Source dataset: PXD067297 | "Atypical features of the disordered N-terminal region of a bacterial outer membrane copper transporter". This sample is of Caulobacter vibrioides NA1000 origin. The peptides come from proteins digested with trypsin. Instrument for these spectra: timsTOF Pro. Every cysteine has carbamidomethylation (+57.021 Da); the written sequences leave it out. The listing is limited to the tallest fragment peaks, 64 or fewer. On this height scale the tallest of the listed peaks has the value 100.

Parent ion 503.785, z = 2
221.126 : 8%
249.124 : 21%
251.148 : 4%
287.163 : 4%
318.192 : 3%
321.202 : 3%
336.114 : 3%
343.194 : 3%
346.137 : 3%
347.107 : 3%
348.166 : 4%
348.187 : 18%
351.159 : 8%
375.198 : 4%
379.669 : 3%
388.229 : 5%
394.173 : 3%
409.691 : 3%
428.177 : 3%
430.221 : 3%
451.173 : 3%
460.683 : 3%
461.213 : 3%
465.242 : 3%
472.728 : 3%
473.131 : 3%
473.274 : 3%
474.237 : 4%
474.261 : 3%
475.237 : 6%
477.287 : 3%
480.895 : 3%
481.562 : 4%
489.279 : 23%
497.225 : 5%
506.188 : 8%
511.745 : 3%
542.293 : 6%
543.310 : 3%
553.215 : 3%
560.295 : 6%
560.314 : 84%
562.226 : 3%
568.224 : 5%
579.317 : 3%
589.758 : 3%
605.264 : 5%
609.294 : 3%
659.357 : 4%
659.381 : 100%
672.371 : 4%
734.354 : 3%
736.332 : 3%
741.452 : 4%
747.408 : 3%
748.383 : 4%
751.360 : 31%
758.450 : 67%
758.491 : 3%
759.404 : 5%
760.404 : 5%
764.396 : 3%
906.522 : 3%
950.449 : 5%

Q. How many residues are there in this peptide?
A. The peptide is 10 residues long.

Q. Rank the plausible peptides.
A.
* TFVVATAAAR 99%

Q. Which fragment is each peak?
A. a2 221.13 | b2 249.12 | internal VATA 343.19 | b3 348.19 | y4 388.23 | y5 489.28 | y6 560.31 | y7 659.38 | b7-H2O 672.37 | y8 758.45